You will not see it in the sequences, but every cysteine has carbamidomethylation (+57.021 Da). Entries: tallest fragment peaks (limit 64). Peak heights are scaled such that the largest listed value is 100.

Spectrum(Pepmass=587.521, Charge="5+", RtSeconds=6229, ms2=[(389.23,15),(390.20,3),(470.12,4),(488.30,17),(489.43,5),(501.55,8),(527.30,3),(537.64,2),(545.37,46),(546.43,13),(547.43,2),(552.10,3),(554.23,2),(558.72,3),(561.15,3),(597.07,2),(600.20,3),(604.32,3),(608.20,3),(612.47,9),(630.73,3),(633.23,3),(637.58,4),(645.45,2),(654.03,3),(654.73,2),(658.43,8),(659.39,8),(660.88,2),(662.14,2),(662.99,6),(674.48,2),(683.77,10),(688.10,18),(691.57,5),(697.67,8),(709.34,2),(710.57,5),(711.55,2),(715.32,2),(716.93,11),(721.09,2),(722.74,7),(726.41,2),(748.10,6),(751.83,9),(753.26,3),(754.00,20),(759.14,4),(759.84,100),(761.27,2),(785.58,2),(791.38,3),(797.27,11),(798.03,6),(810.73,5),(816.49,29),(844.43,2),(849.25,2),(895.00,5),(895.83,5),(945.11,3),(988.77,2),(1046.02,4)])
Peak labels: 389.23 is y3 +TLR; 488.30 is y4 +V; 545.37 is y5 +G; 658.43 is y6 +I; 751.83 is y14 2+; 844.43 is b8; 716.93 is b13 2+; 759.84 is b21 3+; 797.27 is b22 3+ +I; 527.30 is y5-H2O; 816.49 is y22 3+ or b23 3+; 390.20 is y3 M+1; 489.43 is y4 M+1; 546.43 is y5 M+1
Peptide call: DADSVVEQILKFSKKGMSPSQIGVTLR, probable
Elemental formula: C128H217N35O41S | Calculated monoisotopic mass: 2932.5692 Da | Share of listed intensity explained: 55% | Bond coverage: 6 of 26 | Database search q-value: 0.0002 | Protein's organism: Schizosaccharomyces pombe | Observed mass: 2932.569 Da

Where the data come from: Species of origin: Schizosaccharomyces pombe OY26. The sample: strain: oy26; material: whole cell lysate; extract: in-gel digest with AspN. The protein sample was treated with Asp-N for digestion. Acquired on LTQ Orbitrap Elite with CID. Fragment masses are of low resolution, good to about 0.5 m/z.